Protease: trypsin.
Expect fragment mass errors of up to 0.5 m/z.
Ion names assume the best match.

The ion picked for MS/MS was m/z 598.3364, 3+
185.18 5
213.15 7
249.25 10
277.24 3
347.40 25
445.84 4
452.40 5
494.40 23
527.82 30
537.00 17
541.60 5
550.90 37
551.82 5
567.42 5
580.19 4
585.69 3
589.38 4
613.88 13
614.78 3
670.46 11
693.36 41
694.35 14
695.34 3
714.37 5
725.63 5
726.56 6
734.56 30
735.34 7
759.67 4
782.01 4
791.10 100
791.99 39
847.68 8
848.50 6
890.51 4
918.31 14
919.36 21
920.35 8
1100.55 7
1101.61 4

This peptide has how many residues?
A total of 16 residues.

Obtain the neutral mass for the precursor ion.
Neutral mass: 1791.987 Da; formula: (m/z − 1.00728) × 3.

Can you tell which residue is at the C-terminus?
Residue: lysine (K).

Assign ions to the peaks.
- a2, 185.18
- b2, 213.15
- y6++, 347.40
- b8++, 445.84
- y8++, 452.40
- b9++, 494.40
- y14+++, 527.82
- b10++, 550.90
- b5, 567.42
- y11++, 613.88
- y12++, 670.46
- y6, 693.36
- y6 M+1, 694.35
- y13++, 734.56
- y14-H2O++, 782.01
- y14++, 791.10
- y15++, 847.68
- b8, 890.51
- b10, 1100.55
- b10 M+1, 1101.61

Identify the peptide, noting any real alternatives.
VLIQLGHEPLPQYSAK (99%)

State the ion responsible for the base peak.
At m/z 791.10: y14++, corresponding to the last 14 residues (IQLGHEPLPQYSAK), charge 2+.

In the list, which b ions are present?
b2, b5, b8, b9 and b10.